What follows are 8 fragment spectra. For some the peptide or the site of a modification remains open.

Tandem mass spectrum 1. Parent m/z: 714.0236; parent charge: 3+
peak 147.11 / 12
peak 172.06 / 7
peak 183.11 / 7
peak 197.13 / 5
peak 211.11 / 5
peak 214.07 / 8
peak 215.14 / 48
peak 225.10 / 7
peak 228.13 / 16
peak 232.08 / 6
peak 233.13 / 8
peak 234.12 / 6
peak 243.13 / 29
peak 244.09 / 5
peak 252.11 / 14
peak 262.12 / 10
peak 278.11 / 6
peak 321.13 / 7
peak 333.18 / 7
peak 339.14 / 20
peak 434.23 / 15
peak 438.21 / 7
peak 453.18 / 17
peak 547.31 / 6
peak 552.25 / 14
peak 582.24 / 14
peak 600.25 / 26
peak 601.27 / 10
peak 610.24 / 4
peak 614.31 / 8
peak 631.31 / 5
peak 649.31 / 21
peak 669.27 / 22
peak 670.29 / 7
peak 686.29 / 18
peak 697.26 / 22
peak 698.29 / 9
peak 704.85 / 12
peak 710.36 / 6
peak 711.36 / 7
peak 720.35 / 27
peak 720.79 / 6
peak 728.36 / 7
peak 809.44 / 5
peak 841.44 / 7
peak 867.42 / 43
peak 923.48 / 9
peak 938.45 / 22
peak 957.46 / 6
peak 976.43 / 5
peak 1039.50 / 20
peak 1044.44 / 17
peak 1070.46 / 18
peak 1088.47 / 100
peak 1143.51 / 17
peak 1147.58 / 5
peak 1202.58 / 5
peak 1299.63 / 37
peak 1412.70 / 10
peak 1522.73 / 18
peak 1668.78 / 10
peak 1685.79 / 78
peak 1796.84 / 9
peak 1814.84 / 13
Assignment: INADE[Carbamidomethyl]KLPYTAFANSDSVK (prob. 35%); or INAD[Carbamidomethyl]EKLPYTAFANSDSVK (prob. 35%); or INADEK[Carbamidomethyl]LPYTAFANSDSVK (prob. 5%)
The site of the modification is ambiguous.
Annotation, assuming the first:
peak 147.11 / 12 = y1
peak 172.06 / 7 = ?
peak 183.11 / 7 = ?
peak 197.13 / 5 = ?
peak 211.11 / 5 = b2-NH3
peak 214.07 / 8 = ?
peak 215.14 / 48 = ?
peak 225.10 / 7 = ?
peak 228.13 / 16 = b2
peak 232.08 / 6 = ?
peak 233.13 / 8 = ?
peak 234.12 / 6 = ?
peak 243.13 / 29 = ?
peak 244.09 / 5 = ?
peak 252.11 / 14 = ?
peak 262.12 / 10 = ?
peak 278.11 / 6 = ?
peak 321.13 / 7 = ?
peak 333.18 / 7 = ?
peak 339.14 / 20 = ?
peak 434.23 / 15 = ?
peak 438.21 / 7 = ?
peak 453.18 / 17 = ?
peak 547.31 / 6 = ?
peak 552.25 / 14 = ?
peak 582.24 / 14 = b5-H2O
peak 600.25 / 26 = b5
peak 601.27 / 10 = ?
peak 610.24 / 4 = ?
peak 614.31 / 8 = ?
peak 631.31 / 5 = y6-H2O
peak 649.31 / 21 = y6
peak 669.27 / 22 = ?
peak 670.29 / 7 = ?
peak 686.29 / 18 = ?
peak 697.26 / 22 = ?
peak 698.29 / 9 = ?
peak 704.85 / 12 = ?
peak 710.36 / 6 = ?
peak 711.36 / 7 = ?
peak 720.35 / 27 = y7
peak 720.79 / 6 = ?
peak 728.36 / 7 = b6
peak 809.44 / 5 = ?
peak 841.44 / 7 = b7
peak 867.42 / 43 = y8
peak 923.48 / 9 = ?
peak 938.45 / 22 = y9
peak 957.46 / 6 = ?
peak 976.43 / 5 = ?
peak 1039.50 / 20 = y10
peak 1044.44 / 17 = ?
peak 1070.46 / 18 = ?
peak 1088.47 / 100 = ?
peak 1143.51 / 17 = ?
peak 1147.58 / 5 = ?
peak 1202.58 / 5 = y11
peak 1299.63 / 37 = y12
peak 1412.70 / 10 = y13
peak 1522.73 / 18 = ?
peak 1668.78 / 10 = ?
peak 1685.79 / 78 = ?
peak 1796.84 / 9 = ?
peak 1814.84 / 13 = ?

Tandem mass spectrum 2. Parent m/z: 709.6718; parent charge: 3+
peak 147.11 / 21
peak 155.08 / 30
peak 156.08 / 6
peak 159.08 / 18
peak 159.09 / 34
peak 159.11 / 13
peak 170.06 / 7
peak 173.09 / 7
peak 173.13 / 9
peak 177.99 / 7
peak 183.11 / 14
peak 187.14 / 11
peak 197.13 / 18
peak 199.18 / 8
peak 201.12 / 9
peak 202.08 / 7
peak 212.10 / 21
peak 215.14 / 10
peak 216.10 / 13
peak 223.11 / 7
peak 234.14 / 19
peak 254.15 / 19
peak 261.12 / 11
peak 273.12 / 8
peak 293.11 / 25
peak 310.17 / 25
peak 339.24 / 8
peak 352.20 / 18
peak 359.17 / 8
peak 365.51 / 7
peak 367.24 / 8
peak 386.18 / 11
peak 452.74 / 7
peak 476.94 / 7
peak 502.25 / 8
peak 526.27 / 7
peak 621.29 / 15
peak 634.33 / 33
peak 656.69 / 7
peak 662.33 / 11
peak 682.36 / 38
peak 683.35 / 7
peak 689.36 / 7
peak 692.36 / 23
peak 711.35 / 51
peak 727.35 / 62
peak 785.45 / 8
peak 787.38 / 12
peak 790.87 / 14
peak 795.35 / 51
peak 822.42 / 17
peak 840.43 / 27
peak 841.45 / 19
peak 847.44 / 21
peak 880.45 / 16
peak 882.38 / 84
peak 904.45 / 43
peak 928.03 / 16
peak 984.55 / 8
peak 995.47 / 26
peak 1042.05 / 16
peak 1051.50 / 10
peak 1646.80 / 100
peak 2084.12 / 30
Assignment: QWAQAAAIYELSSSNSE[Carbamidomethyl]SK (prob. 70%)
Annotation:
peak 147.11 / 21 = y1
peak 155.08 / 30 = ?
peak 156.08 / 6 = ?
peak 159.08 / 18 = ?
peak 159.09 / 34 = Imm-W
peak 159.11 / 13 = ?
peak 170.06 / 7 = ?
peak 173.09 / 7 = ?
peak 173.13 / 9 = ?
peak 177.99 / 7 = ?
peak 183.11 / 14 = ?
peak 187.14 / 11 = ?
peak 197.13 / 18 = ?
peak 199.18 / 8 = ?
peak 201.12 / 9 = ?
peak 202.08 / 7 = ?
peak 212.10 / 21 = ?
peak 215.14 / 10 = ?
peak 216.10 / 13 = ?
peak 223.11 / 7 = ?
peak 234.14 / 19 = y2
peak 254.15 / 19 = ?
peak 261.12 / 11 = ?
peak 273.12 / 8 = ?
peak 293.11 / 25 = ?
peak 310.17 / 25 = ?
peak 339.24 / 8 = ?
peak 352.20 / 18 = ?
peak 359.17 / 8 = ?
peak 365.51 / 7 = ?
peak 367.24 / 8 = ?
peak 386.18 / 11 = b3
peak 452.74 / 7 = ?
peak 476.94 / 7 = ?
peak 502.25 / 8 = ?
peak 526.27 / 7 = ?
peak 621.29 / 15 = y5
peak 634.33 / 33 = ?
peak 656.69 / 7 = ?
peak 662.33 / 11 = ?
peak 682.36 / 38 = ?
peak 683.35 / 7 = ?
peak 689.36 / 7 = ?
peak 692.36 / 23 = ?
peak 711.35 / 51 = ?
peak 727.35 / 62 = b7
peak 785.45 / 8 = ?
peak 787.38 / 12 = ?
peak 790.87 / 14 = ?
peak 795.35 / 51 = y7
peak 822.42 / 17 = b8-H2O
peak 840.43 / 27 = b8
peak 841.45 / 19 = ?
peak 847.44 / 21 = ?
peak 880.45 / 16 = ?
peak 882.38 / 84 = y8
peak 904.45 / 43 = ?
peak 928.03 / 16 = ?
peak 984.55 / 8 = ?
peak 995.47 / 26 = y9
peak 1042.05 / 16 = ?
peak 1051.50 / 10 = ?
peak 1646.80 / 100 = ?
peak 2084.12 / 30 = ?

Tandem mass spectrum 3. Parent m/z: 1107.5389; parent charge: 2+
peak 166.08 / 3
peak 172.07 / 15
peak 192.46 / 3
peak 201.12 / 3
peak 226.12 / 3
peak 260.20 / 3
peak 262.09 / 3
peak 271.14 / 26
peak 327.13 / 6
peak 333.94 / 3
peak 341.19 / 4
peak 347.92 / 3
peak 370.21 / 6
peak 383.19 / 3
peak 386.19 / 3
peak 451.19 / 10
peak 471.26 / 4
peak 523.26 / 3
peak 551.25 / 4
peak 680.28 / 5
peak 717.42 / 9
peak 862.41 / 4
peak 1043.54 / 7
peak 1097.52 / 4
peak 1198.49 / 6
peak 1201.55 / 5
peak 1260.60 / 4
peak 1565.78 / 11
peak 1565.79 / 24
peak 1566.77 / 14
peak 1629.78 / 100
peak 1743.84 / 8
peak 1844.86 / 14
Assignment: GNVVTNPGD[Carbamidomethyl]LM[Oxidation]YYGIDATIK (prob. 35%)
Annotation:
peak 166.08 / 3 = ?
peak 172.07 / 15 = b2
peak 192.46 / 3 = ?
peak 201.12 / 3 = internal VT
peak 226.12 / 3 = ?
peak 260.20 / 3 = y2
peak 262.09 / 3 = ?
peak 271.14 / 26 = b3
peak 327.13 / 6 = internal YY
peak 333.94 / 3 = ?
peak 341.19 / 4 = ?
peak 347.92 / 3 = ?
peak 370.21 / 6 = b4
peak 383.19 / 3 = ?
peak 386.19 / 3 = ?
peak 451.19 / 10 = ?
peak 471.26 / 4 = b5
peak 523.26 / 3 = ?
peak 551.25 / 4 = ?
peak 680.28 / 5 = ?
peak 717.42 / 9 = y7
peak 862.41 / 4 = ?
peak 1043.54 / 7 = y9
peak 1097.52 / 4 = ?
peak 1198.49 / 6 = ?
peak 1201.55 / 5 = ?
peak 1260.60 / 4 = ?
peak 1565.78 / 11 = ?
peak 1565.79 / 24 = y14-CH4SO
peak 1566.77 / 14 = ?
peak 1629.78 / 100 = y14
peak 1743.84 / 8 = y15
peak 1844.86 / 14 = y16

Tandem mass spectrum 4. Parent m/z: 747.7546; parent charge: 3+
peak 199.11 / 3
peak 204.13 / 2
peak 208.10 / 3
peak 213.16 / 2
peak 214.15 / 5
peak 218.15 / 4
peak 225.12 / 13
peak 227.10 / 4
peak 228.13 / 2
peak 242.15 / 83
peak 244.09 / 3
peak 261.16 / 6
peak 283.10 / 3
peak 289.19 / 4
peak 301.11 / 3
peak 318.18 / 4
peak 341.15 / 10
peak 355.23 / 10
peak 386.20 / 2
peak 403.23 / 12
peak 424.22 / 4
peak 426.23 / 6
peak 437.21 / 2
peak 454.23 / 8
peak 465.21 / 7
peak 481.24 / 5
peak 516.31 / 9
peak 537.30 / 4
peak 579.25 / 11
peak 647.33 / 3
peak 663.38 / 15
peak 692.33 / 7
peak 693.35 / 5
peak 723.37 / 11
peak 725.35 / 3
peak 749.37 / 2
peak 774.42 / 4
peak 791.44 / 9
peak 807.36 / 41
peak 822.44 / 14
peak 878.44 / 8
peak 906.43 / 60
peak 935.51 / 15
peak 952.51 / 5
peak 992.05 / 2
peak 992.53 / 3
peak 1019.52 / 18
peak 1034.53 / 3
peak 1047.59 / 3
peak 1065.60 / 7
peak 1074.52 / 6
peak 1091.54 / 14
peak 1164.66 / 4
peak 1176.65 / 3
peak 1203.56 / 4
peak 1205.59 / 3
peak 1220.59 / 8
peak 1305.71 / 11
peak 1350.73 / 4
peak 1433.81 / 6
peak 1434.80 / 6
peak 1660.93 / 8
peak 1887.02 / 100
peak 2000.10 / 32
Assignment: LQIPENIKEQLIVE[Carbamidomethyl]LYNK (prob. 75%)
Annotation:
peak 199.11 / 3 = internal PE-CO
peak 204.13 / 2 = ?
peak 208.10 / 3 = ?
peak 213.16 / 2 = internal IV
peak 214.15 / 5 = a2
peak 218.15 / 4 = ?
peak 225.12 / 13 = b2-NH3
peak 227.10 / 4 = internal PE
peak 228.13 / 2 = internal NI
peak 242.15 / 83 = b2
peak 244.09 / 3 = internal EN
peak 261.16 / 6 = y2
peak 283.10 / 3 = ?
peak 289.19 / 4 = ?
peak 301.11 / 3 = ?
peak 318.18 / 4 = ?
peak 341.15 / 10 = internal PEN
peak 355.23 / 10 = b3
peak 386.20 / 2 = internal KEQ
peak 403.23 / 12 = ?
peak 424.22 / 4 = y3
peak 426.23 / 6 = ?
peak 437.21 / 2 = ?
peak 454.23 / 8 = internal IPEN
peak 465.21 / 7 = ?
peak 481.24 / 5 = ?
peak 516.31 / 9 = ?
peak 537.30 / 4 = y4
peak 579.25 / 11 = ?
peak 647.33 / 3 = ?
peak 663.38 / 15 = ?
peak 692.33 / 7 = ?
peak 693.35 / 5 = ?
peak 723.37 / 11 = y5
peak 725.35 / 3 = ?
peak 749.37 / 2 = ?
peak 774.42 / 4 = ?
peak 791.44 / 9 = ?
peak 807.36 / 41 = ?
peak 822.44 / 14 = y6
peak 878.44 / 8 = ?
peak 906.43 / 60 = ?
peak 935.51 / 15 = ?
peak 952.51 / 5 = ?
peak 992.05 / 2 = y16-NH3^2
peak 992.53 / 3 = ?
peak 1019.52 / 18 = ?
peak 1034.53 / 3 = ?
peak 1047.59 / 3 = b9-H2O
peak 1065.60 / 7 = b9
peak 1074.52 / 6 = ?
peak 1091.54 / 14 = ?
peak 1164.66 / 4 = ?
peak 1176.65 / 3 = y9
peak 1203.56 / 4 = ?
peak 1205.59 / 3 = ?
peak 1220.59 / 8 = ?
peak 1305.71 / 11 = y10
peak 1350.73 / 4 = ?
peak 1433.81 / 6 = ?
peak 1434.80 / 6 = ?
peak 1660.93 / 8 = y13
peak 1887.02 / 100 = y15
peak 2000.10 / 32 = y16

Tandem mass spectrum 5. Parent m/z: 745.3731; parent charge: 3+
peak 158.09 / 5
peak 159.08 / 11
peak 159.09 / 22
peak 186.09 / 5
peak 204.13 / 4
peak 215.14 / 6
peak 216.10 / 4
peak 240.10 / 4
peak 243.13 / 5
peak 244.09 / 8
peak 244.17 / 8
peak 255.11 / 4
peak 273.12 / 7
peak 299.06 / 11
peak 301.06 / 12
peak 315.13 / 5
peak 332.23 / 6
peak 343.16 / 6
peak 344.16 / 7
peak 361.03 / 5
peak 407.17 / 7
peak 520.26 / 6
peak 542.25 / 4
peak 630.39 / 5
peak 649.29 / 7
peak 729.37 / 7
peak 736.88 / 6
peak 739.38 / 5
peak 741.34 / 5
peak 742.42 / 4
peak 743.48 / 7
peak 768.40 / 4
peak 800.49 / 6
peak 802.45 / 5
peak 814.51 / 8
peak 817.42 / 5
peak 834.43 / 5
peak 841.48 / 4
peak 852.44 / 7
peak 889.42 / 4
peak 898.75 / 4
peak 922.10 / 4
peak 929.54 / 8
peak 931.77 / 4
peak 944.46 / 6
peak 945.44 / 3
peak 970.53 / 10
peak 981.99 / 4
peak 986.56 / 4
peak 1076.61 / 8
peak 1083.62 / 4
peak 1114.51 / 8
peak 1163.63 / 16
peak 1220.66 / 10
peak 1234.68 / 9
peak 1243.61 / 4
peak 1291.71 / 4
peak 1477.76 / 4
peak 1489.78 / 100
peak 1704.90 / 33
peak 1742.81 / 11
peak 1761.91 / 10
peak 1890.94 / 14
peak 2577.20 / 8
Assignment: unknown

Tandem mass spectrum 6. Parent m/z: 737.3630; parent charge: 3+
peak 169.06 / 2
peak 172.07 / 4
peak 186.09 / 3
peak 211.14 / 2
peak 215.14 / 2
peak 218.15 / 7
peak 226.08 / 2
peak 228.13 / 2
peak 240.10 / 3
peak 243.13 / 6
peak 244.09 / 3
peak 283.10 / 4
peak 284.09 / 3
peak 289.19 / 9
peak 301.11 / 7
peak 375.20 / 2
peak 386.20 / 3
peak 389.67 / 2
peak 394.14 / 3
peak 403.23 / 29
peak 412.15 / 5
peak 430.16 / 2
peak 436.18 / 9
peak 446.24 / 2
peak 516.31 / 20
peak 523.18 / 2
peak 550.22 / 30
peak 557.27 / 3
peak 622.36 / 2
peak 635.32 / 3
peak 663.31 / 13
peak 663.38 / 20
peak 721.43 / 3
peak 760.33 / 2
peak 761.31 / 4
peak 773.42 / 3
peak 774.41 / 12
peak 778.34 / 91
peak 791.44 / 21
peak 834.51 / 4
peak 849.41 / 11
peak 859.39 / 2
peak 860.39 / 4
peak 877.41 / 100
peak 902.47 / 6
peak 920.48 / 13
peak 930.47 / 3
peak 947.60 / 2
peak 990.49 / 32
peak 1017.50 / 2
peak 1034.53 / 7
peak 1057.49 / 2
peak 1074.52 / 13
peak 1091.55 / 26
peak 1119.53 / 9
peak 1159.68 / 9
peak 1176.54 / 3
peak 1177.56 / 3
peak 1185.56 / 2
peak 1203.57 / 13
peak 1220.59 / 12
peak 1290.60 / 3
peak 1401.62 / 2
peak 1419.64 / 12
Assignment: no peptide assigned

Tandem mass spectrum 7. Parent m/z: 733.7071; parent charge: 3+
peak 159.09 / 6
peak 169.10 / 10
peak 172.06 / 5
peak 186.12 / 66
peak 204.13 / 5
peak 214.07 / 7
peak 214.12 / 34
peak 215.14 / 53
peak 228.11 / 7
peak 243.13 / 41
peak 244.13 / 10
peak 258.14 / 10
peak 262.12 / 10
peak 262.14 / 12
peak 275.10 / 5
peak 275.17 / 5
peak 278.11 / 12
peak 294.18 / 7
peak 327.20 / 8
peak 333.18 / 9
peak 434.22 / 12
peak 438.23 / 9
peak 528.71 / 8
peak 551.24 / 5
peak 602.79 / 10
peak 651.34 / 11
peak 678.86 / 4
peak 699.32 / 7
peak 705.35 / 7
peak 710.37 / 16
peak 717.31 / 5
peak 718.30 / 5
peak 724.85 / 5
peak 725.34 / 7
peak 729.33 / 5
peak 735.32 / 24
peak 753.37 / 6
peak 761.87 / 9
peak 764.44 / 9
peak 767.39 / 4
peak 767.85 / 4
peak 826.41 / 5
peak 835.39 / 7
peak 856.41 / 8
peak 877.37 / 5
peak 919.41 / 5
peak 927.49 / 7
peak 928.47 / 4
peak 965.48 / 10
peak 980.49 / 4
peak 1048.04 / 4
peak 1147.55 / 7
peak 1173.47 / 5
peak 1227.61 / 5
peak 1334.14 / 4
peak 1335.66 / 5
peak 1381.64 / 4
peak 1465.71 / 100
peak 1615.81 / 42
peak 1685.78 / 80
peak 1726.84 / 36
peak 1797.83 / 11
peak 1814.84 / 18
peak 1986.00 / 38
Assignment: NVLEQPYKD[Carbamidomethyl]QYLNVYQK (prob. 70%)
Annotation:
peak 159.09 / 6 = ?
peak 169.10 / 10 = ?
peak 172.06 / 5 = ?
peak 186.12 / 66 = a2
peak 204.13 / 5 = ?
peak 214.07 / 7 = ?
peak 214.12 / 34 = b2
peak 215.14 / 53 = ?
peak 228.11 / 7 = ?
peak 243.13 / 41 = ?
peak 244.13 / 10 = ?
peak 258.14 / 10 = y2-NH3
peak 262.12 / 10 = ?
peak 262.14 / 12 = ?
peak 275.10 / 5 = ?
peak 275.17 / 5 = y2
peak 278.11 / 12 = ?
peak 294.18 / 7 = ?
peak 327.20 / 8 = b3
peak 333.18 / 9 = ?
peak 434.22 / 12 = ?
peak 438.23 / 9 = y3
peak 528.71 / 8 = ?
peak 551.24 / 5 = ?
peak 602.79 / 10 = ?
peak 651.34 / 11 = y5
peak 678.86 / 4 = ?
peak 699.32 / 7 = ?
peak 705.35 / 7 = ?
peak 710.37 / 16 = ?
peak 717.31 / 5 = ?
peak 718.30 / 5 = ?
peak 724.85 / 5 = ?
peak 725.34 / 7 = ?
peak 729.33 / 5 = ?
peak 735.32 / 24 = ?
peak 753.37 / 6 = ?
peak 761.87 / 9 = ?
peak 764.44 / 9 = y6
peak 767.39 / 4 = ?
peak 767.85 / 4 = ?
peak 826.41 / 5 = b7-H2O
peak 835.39 / 7 = ?
peak 856.41 / 8 = ?
peak 877.37 / 5 = ?
peak 919.41 / 5 = ?
peak 927.49 / 7 = y7
peak 928.47 / 4 = ?
peak 965.48 / 10 = ?
peak 980.49 / 4 = ?
peak 1048.04 / 4 = ?
peak 1147.55 / 7 = ?
peak 1173.47 / 5 = ?
peak 1227.61 / 5 = y9
peak 1334.14 / 4 = ?
peak 1335.66 / 5 = ?
peak 1381.64 / 4 = ?
peak 1465.71 / 100 = ?
peak 1615.81 / 42 = y12
peak 1685.78 / 80 = ?
peak 1726.84 / 36 = y13-NH3
peak 1797.83 / 11 = ?
peak 1814.84 / 18 = ?
peak 1986.00 / 38 = y15

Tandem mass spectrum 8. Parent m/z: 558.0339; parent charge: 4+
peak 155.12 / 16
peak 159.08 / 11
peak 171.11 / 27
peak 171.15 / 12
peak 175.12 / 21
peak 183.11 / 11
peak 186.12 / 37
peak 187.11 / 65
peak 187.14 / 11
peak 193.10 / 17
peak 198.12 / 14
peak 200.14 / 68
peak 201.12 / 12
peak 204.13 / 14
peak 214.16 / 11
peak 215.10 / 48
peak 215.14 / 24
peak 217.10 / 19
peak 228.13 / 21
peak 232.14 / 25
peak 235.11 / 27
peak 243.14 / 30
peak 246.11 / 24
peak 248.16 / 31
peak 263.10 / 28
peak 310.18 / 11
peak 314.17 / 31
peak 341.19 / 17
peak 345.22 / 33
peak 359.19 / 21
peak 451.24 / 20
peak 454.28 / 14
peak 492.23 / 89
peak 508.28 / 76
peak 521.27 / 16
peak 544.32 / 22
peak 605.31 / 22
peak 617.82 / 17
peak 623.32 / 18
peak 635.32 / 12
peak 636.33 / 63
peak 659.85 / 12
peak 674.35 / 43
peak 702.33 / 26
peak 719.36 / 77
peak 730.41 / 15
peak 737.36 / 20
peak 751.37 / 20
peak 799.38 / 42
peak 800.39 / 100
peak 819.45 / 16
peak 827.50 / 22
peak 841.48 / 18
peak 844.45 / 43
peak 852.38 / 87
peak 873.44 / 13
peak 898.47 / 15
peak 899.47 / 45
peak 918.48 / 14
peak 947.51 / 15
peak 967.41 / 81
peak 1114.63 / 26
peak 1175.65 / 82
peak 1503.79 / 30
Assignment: K[Carbamidomethyl]DVLIVHAAGNDGYNIDETK (prob. 15%); or [Carbamidomethyl]-KDVLIVHAAGNDGYNIDETK (prob. 10%); or KDVLIVH[Carbamidomethyl]AAGNDGYNIDETK (prob. 5%)
The site of the modification is ambiguous.
Annotation, assuming the first:
peak 155.12 / 16 = ?
peak 159.08 / 11 = ?
peak 171.11 / 27 = ?
peak 171.15 / 12 = ?
peak 175.12 / 21 = ?
peak 183.11 / 11 = ?
peak 186.12 / 37 = ?
peak 187.11 / 65 = ?
peak 187.14 / 11 = ?
peak 193.10 / 17 = ?
peak 198.12 / 14 = ?
peak 200.14 / 68 = ?
peak 201.12 / 12 = ?
peak 204.13 / 14 = ?
peak 214.16 / 11 = ?
peak 215.10 / 48 = ?
peak 215.14 / 24 = ?
peak 217.10 / 19 = ?
peak 228.13 / 21 = ?
peak 232.14 / 25 = ?
peak 235.11 / 27 = ?
peak 243.14 / 30 = ?
peak 246.11 / 24 = ?
peak 248.16 / 31 = y2
peak 263.10 / 28 = ?
peak 310.18 / 11 = ?
peak 314.17 / 31 = ?
peak 341.19 / 17 = ?
peak 345.22 / 33 = ?
peak 359.19 / 21 = y3-H2O
peak 451.24 / 20 = ?
peak 454.28 / 14 = ?
peak 492.23 / 89 = y4
peak 508.28 / 76 = ?
peak 521.27 / 16 = ?
peak 544.32 / 22 = ?
peak 605.31 / 22 = y5
peak 617.82 / 17 = ?
peak 623.32 / 18 = ?
peak 635.32 / 12 = ?
peak 636.33 / 63 = ?
peak 659.85 / 12 = ?
peak 674.35 / 43 = b13^2
peak 702.33 / 26 = y6-NH3
peak 719.36 / 77 = y6
peak 730.41 / 15 = ?
peak 737.36 / 20 = ?
peak 751.37 / 20 = ?
peak 799.38 / 42 = ?
peak 800.39 / 100 = ?
peak 819.45 / 16 = ?
peak 827.50 / 22 = ?
peak 841.48 / 18 = ?
peak 844.45 / 43 = ?
peak 852.38 / 87 = ?
peak 873.44 / 13 = ?
peak 898.47 / 15 = ?
peak 899.47 / 45 = ?
peak 918.48 / 14 = ?
peak 947.51 / 15 = ?
peak 967.41 / 81 = ?
peak 1114.63 / 26 = ?
peak 1175.65 / 82 = b11
peak 1503.79 / 30 = ?

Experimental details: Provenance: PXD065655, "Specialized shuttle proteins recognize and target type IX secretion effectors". In terms of species, the sample is from Flavobacterium johnsoniae. Digestion: trypsin. The data come from Q Exactive Plus. Note that fragments of known charge are reported as if singly charged.